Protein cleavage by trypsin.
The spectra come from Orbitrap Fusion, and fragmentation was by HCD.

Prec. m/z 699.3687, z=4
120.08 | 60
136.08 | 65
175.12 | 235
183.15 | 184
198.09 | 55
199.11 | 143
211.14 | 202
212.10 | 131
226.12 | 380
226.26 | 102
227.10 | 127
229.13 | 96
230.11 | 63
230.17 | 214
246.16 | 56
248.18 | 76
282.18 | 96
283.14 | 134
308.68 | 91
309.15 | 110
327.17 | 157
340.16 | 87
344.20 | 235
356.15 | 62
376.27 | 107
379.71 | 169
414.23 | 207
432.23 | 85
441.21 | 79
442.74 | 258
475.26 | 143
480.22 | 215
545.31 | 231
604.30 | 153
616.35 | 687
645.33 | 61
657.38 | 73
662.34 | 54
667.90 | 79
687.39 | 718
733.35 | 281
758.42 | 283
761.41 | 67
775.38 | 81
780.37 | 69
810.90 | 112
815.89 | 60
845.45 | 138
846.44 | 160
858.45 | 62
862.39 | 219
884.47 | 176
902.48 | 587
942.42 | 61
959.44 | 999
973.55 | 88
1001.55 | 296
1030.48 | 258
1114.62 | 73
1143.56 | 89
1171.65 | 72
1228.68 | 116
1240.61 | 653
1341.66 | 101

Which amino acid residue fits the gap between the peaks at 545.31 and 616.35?
The separation is 71.04, consistent with alanine (A) at residue mass 71.04.

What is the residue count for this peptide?
It has 26 residues.

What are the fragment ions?
175.12	y1 +R
246.16	y2 +A
475.26	y4 +TQ
604.30	y5 +E
733.35	y6 +E
862.39	y7 +E
959.44	y8 +P
480.22	y8^2+
1030.48	y9 +A
1143.56	y10 +L
1240.61	y11 +P
1341.66	y12 +T
432.23	b2 +(+229.16)-DS
545.31	b3 +L
616.35	b4 +A
687.39	b5 +A
758.42	b6 +A
845.45	b7 +S
902.48	b8 +G
1001.55	b9 +V
1114.62	b10 +L
1171.65	b11 +G
1228.68	b12 +G
229.13	y2-NH3
942.42	y8-NH3
775.38	y14-NH3^2+
884.47	b8-H2O
973.55	a9
183.15	internal PL-CO
199.11	internal TP
211.14	internal PL
212.10	internal GGP
226.12	internal PQ
227.10	internal PE
230.11	internal QT
282.18	internal PLA
283.14	internal GPQ
309.15	internal PQT-H2O
327.17	internal PQT
340.16	internal GGPQ
356.15	internal PEE
230.17	cleaved tag

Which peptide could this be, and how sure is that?
#1 (+229.16)-DSLAAASGVLGGPQTPLAPEEETQAR - confident

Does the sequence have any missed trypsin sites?
Zero.

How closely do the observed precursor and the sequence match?
The computed m/z is 699.3660; the error is therefore +3.9 ppm.